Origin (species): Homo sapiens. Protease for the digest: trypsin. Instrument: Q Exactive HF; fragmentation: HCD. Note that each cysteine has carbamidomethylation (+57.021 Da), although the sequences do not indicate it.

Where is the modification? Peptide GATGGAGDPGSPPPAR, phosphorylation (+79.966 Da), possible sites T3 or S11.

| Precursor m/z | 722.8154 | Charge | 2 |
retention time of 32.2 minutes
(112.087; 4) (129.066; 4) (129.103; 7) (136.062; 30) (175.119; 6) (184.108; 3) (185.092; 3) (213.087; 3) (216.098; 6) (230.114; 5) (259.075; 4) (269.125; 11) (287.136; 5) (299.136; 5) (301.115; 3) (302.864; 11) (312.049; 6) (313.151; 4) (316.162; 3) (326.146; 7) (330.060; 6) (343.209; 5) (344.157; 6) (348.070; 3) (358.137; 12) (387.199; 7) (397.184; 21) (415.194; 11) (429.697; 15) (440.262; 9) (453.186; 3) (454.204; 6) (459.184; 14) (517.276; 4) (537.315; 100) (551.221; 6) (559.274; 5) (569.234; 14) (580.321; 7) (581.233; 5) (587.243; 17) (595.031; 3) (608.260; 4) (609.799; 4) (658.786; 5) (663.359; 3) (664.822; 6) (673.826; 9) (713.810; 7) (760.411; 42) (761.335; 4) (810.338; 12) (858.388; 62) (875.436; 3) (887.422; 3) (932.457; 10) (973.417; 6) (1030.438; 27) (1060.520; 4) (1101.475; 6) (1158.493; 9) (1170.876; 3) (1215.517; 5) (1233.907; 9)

The residue carrying it is S11: GATGGAGDPGS[+79.9663]PPPAR. On the basis of b(8) at 587.243, y(8) at 858.388 and y(10) at 1030.438, the site that fits is S11, not T3.

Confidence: 0.99
Annotated peaks:
y(1): 175.119
y(3): 343.209
y(4): 440.262
y(5): 537.315
y(7): 761.335
y(8): 858.388
y(8)²⁺: 429.697
y(9): 973.417
y(10): 1030.438
y(11): 1101.475
y(12): 1158.493
y(13): 1215.517
y(13)²⁺: 608.260
y(14)²⁺: 658.786
b(2): 129.066
b(3): 230.114
b(4): 287.136
b(5): 344.157
b(6): 415.194
b(8): 587.243
y(7)-H3PO4: 663.359
y(8)-H3PO4: 760.411
y(9)-H3PO4: 875.436
y(10)-H3PO4: 932.457
y(12)-H3PO4: 1060.520
y(13)-H3PO4²⁺: 559.274
y(14)-H3PO4²⁺: 609.799
b(4)-H2O: 269.125
b(5)-H2O: 326.146
b(6)-H2O: 397.184
b(7)-H2O: 454.204
b(8)-H2O: 569.234
b(11)-H3PO4: 810.338
a(5): 316.162
a(6): 387.199
precursor-H3PO4²⁺: 673.826
precursor-H2O²⁺: 713.810
internal-DP-CO: 185.092
internal-DP: 213.087
internal-TGG: 216.098
internal-GAGD: 301.115
immonium R-NH3: 112.087